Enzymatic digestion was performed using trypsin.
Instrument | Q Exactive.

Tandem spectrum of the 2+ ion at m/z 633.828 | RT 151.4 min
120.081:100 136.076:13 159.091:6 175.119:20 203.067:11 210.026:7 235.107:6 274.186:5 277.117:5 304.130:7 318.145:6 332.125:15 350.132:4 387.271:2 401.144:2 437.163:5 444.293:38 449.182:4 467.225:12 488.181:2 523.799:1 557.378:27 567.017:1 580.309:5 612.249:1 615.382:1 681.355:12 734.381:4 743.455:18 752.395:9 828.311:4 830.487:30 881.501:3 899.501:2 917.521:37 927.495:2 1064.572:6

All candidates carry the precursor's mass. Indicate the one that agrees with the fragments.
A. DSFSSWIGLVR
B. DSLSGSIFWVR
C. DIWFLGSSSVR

DSFSSWIGLVR, choice A. Matched b and y ions: 11 for A, 4 for B and 2 for C.

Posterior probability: 99%
What each peak is: immonium F 120.081 | immonium W 159.091 | y1 175.119 | b2 203.067 | internal SF 235.107 | y2 274.186 | b3-H2O 332.125 | b3 350.132 | y3 387.271 | b4 437.163 | y4 444.293 | y9-H2O++ 523.799 | y5 557.378 | y6 743.455 | y7 830.487 | y8-H2O 899.501 | y8 917.521
Probable co-eluting peptide: GFPGYMYTDLATIYER [z=3] - y3 467.225 | y4 580.309 | y5 681.355 | y6 752.395